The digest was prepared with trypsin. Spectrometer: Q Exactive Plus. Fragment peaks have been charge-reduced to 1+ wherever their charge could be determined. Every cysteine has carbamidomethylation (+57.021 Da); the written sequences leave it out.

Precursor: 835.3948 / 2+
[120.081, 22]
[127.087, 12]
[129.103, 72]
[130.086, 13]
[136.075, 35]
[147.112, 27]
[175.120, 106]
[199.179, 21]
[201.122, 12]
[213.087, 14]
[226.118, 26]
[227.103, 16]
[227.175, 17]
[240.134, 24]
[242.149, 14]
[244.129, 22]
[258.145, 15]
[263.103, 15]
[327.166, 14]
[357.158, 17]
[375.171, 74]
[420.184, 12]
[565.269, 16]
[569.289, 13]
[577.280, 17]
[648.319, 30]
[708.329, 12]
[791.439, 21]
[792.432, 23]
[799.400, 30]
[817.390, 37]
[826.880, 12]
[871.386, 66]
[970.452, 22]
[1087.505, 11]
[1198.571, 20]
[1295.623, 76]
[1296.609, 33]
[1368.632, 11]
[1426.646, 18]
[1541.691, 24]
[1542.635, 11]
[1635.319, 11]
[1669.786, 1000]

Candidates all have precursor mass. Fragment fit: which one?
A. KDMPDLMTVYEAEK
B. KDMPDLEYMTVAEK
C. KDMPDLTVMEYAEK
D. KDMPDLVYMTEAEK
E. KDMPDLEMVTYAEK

D. b and y ions that find a matching peak: 9 for A, 9 for B, 9 for C, 13 for D and 9 for E.

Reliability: 99%
Matched peaks:
y1-H2O 129.103
y1-NH3 130.086
Imm-Y 136.075
y1 147.112
b2-H2O 226.118
b2-NH3 227.103
b2 244.129
y2-H2O 258.145
b3-H2O 357.158
b3 375.171
y5 577.280
y11++ 648.319
y6 708.329
b7 799.400
prec-NH3++ 826.880
y7 871.386
y8 970.452
y10 1198.571
y11 1295.623
y12 1426.646
y13 1541.691
prec 1669.786